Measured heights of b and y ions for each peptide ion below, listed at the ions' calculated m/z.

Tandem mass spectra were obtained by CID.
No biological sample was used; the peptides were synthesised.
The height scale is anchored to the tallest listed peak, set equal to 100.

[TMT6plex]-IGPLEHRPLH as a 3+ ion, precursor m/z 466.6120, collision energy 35
788.416   4 <y6>
739.455   26 <b5>
659.374   13 <y5>
621.880   100 <b9^2>
610.413   12 <b4>
565.338   6 <b8^2>
528.291   5 <y9^2>
522.315   13 <y4>
516.811   26 <b7^2>
499.780   3 <y8^2>
497.328   2 <b3>
451.254   44 <y7^2>
438.761   9 <b6^2>
400.276   17 <b2>
394.712   5 <y6^2>
366.214   11 <y3>
343.254   3 <b1>
330.190   42 <y5^2>
269.161   2 <y2>
261.661   5 <y4^2>
156.077   16 <y1>

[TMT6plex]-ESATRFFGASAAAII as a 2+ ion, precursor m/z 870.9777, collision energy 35
1496.770   4 <b13>
1425.732   2 <b12>
1382.743   2 <y14>
1354.695   1 <b11>
1196.626   2 <b9>
1068.568   2 <b7>
805.430   52 <b14^2>
774.431   1 <b5>
748.888   100 <b13^2>
713.370   49 <b12^2>
677.851   10 <b11^2>
642.333   12 <b10^2>
598.817   2 <b9^2>
359.213   1 <b1>

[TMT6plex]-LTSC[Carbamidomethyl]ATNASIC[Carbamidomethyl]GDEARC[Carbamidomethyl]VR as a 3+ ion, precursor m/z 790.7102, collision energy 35
1709.767   6 <b14>
1580.725   22 <b13>
1465.698   1 <b12>
1408.676   2 <b11>
1322.594   1 <y11>
1248.646   5 <b10>
1235.562   1 <y10>
1135.562   14 <b9>
1122.478   6 <y9>
1098.506   28 <b18^2>
1048.529   27 <b8>
1014.438   100 <y18^2>
977.492   15 <b7>
968.956   18 <b16^2>
963.914   35 <y17^2>
962.447   3 <y8>
920.398   15 <y16^2>
905.426   2 <y7>
863.449   18 <b6>
840.383   11 <y15^2>
804.865   4 <y14^2>
762.402   30 <b5>
754.341   26 <y13^2>
697.319   10 <y12^2>
691.365   19 <b4>
661.801   7 <y11^2>
661.356   10 <y5>
618.285   6 <y10^2>
590.319   1 <y4>
561.743   4 <y9^2>
531.334   9 <b3>
481.727   5 <y8^2>
453.217   4 <y7^2>
444.302   14 <b2>
434.218   13 <y3>
395.703   62 <y6^2>
343.254   14 <b1>
331.182   34 <y5^2>
274.187   3 <y2>

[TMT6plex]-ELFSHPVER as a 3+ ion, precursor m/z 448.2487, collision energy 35
843.456   8 <b5>
724.374   2 <y6>
706.397   35 <b4>
637.342   2 <y5>
619.365   11 <b3>
584.814   41 <b8^2>
520.292   3 <b7^2>
500.283   100 <y4>
492.767   2 <y8^2>
472.297   5 <b2>
470.758   1 <b6^2>
436.225   7 <y7^2>
422.232   29 <b5^2>
403.230   8 <y3>
362.690   2 <y6^2>
359.213   2 <b1>
319.174   5 <y5^2>
304.162   3 <y2>
250.645   20 <y4^2>
175.119   16 <y1>

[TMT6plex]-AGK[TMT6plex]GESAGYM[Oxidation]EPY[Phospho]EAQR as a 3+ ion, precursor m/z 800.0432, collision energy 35
1555.783   1 <b11>
1497.572   2 <y12>
1410.540   1 <y11>
1339.502   3 <y10>
1279.705   2 <b9>
1119.418   4 <y8>
1116.641   2 <b8>
1112.505   9 <b16^2>
1059.620   3 <b7>
1049.461   7 <y16^2>
1048.476   6 <b15^2>
1012.957   12 <b14^2>
988.583   2 <b6>
972.382   2 <y7>
948.436   2 <b13^2>
901.551   2 <b5>
843.340   42 <y6>
778.395   1 <b11^2>
772.508   1 <b4>
746.287   100 <y5>
715.487   6 <b3>
713.874   17 <b10^2>
670.255   1 <y10^2>
640.356   17 <b9^2>
560.212   2 <y8^2>
558.824   14 <b8^2>
530.314   14 <b7^2>
503.257   2 <y4>
494.795   8 <b6^2>
486.695   1 <y7^2>
451.279   23 <b5^2>
422.173   4 <y6^2>
386.758   1 <b4^2>
374.215   7 <y3>
358.229   2 <b2>
303.178   2 <y2>
301.207   2 <b1>

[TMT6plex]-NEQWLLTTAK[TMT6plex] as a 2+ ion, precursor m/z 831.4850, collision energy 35
1318.757   11 <y9>
1286.694   11 <b9>
1215.657   7 <b8>
1189.714   37 <y8>
1114.609   29 <b7>
1061.656   50 <y7>
1013.562   73 <b6>
900.478   80 <b5>
875.576   60 <y6>
787.394   93 <b4>
762.492   82 <y5>
659.882   4 <y9^2>
649.408   100 <y4>
601.314   61 <b3>
595.361   2 <y8^2>
548.361   44 <y3>
531.331   3 <y7^2>
473.256   54 <b2>
447.313   38 <y2>
376.276   51 <y1>
344.213   17 <b1>

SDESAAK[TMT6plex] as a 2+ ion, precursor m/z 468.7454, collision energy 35
734.425   1 <y5>
605.382   16 <y4>
561.215   29 <b6>
518.350   19 <y3>
490.178   43 <b5>
447.313   100 <y2>
425.229   2 <y6^2>
419.141   11 <b4>
376.276   54 <y1>
367.716   13 <y5^2>
332.109   11 <b3>
303.195   1 <y4^2>
203.066   5 <b2>

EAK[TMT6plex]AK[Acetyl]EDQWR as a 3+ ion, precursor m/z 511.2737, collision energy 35
974.469   3 <y7>
903.432   8 <y6>
799.488   1 <b5>
733.326   100 <y5>
701.886   3 <y9^2>
679.351   14 <b9^2>
666.367   26 <y8^2>
629.382   45 <b4>
604.284   56 <y4>
586.311   4 <b8^2>
558.345   19 <b3>
522.282   9 <b7^2>
489.257   34 <y3>
487.738   16 <y7^2>
464.769   9 <b6^2>
452.220   27 <y6^2>
400.247   37 <b5^2>
367.167   2 <y5^2>
361.198   18 <y2>
315.195   2 <b4^2>
302.646   1 <y4^2>
279.676   1 <b3^2>
201.087   2 <b2>
175.119   9 <y1>

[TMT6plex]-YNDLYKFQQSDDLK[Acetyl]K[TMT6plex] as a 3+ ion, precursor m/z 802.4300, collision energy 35
1429.731   6 <b9>
1379.737   6 <y9>
1301.673   14 <b8>
1232.668   10 <y8>
1173.614   16 <b7>
1104.610   31 <y7>
1026.546   28 <b6>
1015.507   51 <b14^2>
1007.028   37 <y14^2>
976.551   65 <y6>
950.007   5 <y13^2>
930.454   30 <b13^2>
898.451   3 <b5>
892.493   3 <y12^2>
889.519   34 <y5>
873.912   33 <b12^2>
835.951   3 <y11^2>
816.399   11 <b11^2>
774.492   49 <y4>
758.885   20 <b10^2>
754.420   4 <y10^2>
735.387   2 <b4>
715.369   42 <b9^2>
690.372   18 <y9^2>
659.465   41 <y3>
651.340   22 <b8^2>
622.303   4 <b3>
616.838   11 <y8^2>
587.311   15 <b7^2>
552.809   10 <y7^2>
546.381   100 <y2>
513.776   9 <b6^2>
507.276   2 <b2>
488.779   12 <y6^2>
445.263   2 <y5^2>
393.234   13 <b1>
387.750   2 <y4^2>
376.276   80 <y1>
330.236   7 <y3^2>
273.694   4 <y2^2>

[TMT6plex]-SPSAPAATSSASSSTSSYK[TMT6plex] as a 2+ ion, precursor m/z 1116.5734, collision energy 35
1915.945   34 <y18>
1856.871   13 <b18>
1818.892   2 <y17>
1731.860   13 <y16>
1693.808   12 <b17>
1660.823   100 <y15>
1606.776   5 <b16>
1563.770   7 <y14>
1519.744   9 <b15>
1492.733   26 <y13>
1421.696   37 <y12>
1418.696   10 <b14>
1331.664   14 <b13>
1320.648   32 <y11>
1244.632   11 <b12>
1233.616   30 <y10>
1157.600   13 <b11>
1146.584   23 <y9>
1086.563   35 <b10>
1075.547   59 <y8>
999.531   12 <b9>
988.515   33 <y7>
958.476   70 <y18^2>
912.499   13 <b8>
909.950   4 <y17^2>
901.483   30 <y6>
866.434   6 <y16^2>
830.915   20 <y15^2>
814.451   18 <y5>
811.451   26 <b7>
782.389   7 <y14^2>
740.414   28 <b6>
713.403   26 <y4>
711.352   3 <y12^2>
669.377   4 <b5>
626.371   19 <y3>
617.312   2 <y10^2>
573.796   7 <y9^2>
572.324   59 <b4>
539.339   18 <y2>
501.287   23 <b3>
376.276   24 <y1>
317.202   4 <b1>

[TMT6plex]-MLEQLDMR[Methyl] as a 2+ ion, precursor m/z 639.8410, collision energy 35
1090.547   3 <b7>
959.507   100 <b6>
918.471   4 <y7>
844.480   3 <b5>
805.387   2 <y6>
731.396   3 <b4>
676.345   3 <y5>
603.337   6 <b3>
474.295   3 <b2>
361.211   3 <b1>
320.175   75 <y2>
189.135   3 <y1>

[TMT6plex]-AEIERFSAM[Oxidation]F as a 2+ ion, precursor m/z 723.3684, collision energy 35
1145.530   14 <y9>
1133.615   7 <b8>
1062.578   5 <b7>
1016.487   26 <y8>
975.546   3 <b6>
903.403   8 <y7>
828.478   9 <b5>
774.360   21 <y6>
672.377   39 <b4>
640.829   100 <b9^2>
618.259   48 <y5>
573.268   4 <y9^2>
567.311   25 <b8^2>
543.334   16 <b3>
531.793   12 <b7^2>
508.747   4 <y8^2>
488.277   6 <b6^2>
471.191   29 <y4>
430.250   33 <b2>
414.742   17 <b5^2>
387.684   2 <y6^2>
384.159   3 <y3>
313.122   7 <y2>
301.207   11 <b1>

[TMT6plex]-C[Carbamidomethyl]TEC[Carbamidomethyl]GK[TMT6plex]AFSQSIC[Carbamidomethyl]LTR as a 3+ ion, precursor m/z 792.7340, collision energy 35
1194.601   1 <b6>
1182.594   10 <y10>
1111.556   100 <y9>
1101.542   20 <b15^2>
1051.018   11 <b14^2>
994.476   40 <b13^2>
994.001   24 <y15^2>
964.488   15 <y8>
943.477   10 <y14^2>
914.460   16 <b12^2>
878.955   16 <y13^2>
877.456   6 <y7>
857.918   21 <b11^2>
837.343   2 <b5>
814.402   19 <b10^2>
798.940   1 <y12^2>
780.322   4 <b4>
770.429   8 <y11^2>
750.373   25 <b9^2>
749.397   20 <y6>
706.857   21 <b8^2>
662.365   5 <y5>
633.323   21 <b7^2>
620.291   14 <b3>
597.804   19 <b6^2>
549.281   6 <y4>
491.249   2 <b2>
390.201   8 <b1>
389.251   1 <y3>
375.202   1 <y6^2>
276.167   1 <y2>

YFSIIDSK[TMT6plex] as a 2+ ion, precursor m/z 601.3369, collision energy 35
891.535   33 <y6>
826.398   12 <b7>
804.503   11 <y5>
739.366   13 <b6>
691.419   77 <y4>
624.339   12 <b5>
578.335   100 <y3>
519.805   4 <y7^2>
511.255   23 <b4>
463.308   30 <y2>
446.271   9 <y6^2>
402.755   3 <y5^2>
398.171   12 <b3>
376.276   61 <y1>
346.213   3 <y4^2>
311.139   16 <b2>